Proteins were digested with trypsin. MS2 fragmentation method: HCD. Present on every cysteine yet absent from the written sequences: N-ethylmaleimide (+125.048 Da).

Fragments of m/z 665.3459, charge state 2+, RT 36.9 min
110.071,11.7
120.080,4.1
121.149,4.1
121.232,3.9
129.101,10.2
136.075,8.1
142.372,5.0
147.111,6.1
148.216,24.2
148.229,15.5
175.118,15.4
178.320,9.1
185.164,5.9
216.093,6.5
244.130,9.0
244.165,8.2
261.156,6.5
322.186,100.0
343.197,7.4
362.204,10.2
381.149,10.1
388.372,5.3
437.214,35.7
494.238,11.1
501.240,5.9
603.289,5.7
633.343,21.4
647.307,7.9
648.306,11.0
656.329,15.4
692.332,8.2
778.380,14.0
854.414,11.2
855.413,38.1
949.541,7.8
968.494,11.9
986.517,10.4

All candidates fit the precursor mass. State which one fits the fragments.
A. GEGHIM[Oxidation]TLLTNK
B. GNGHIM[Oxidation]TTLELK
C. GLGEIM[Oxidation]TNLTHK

Pick A, GEGHIM[Oxidation]TLLTNK.

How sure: 0.99
Peak labels: 110.071 (H immonium) | 129.101 (y1-H2O) | 147.111 (y1) | 244.130 (y2-NH3) | 261.156 (y2) | 362.204 (y3) | 381.149 (b4) | 437.214 (internal-EGHI) | 494.238 (b5) | 633.343 (prec-CH4SO^2) | 656.329 (prec-H2O^2) | 855.413 (b8) | 949.541 (y8) | 968.494 (b9)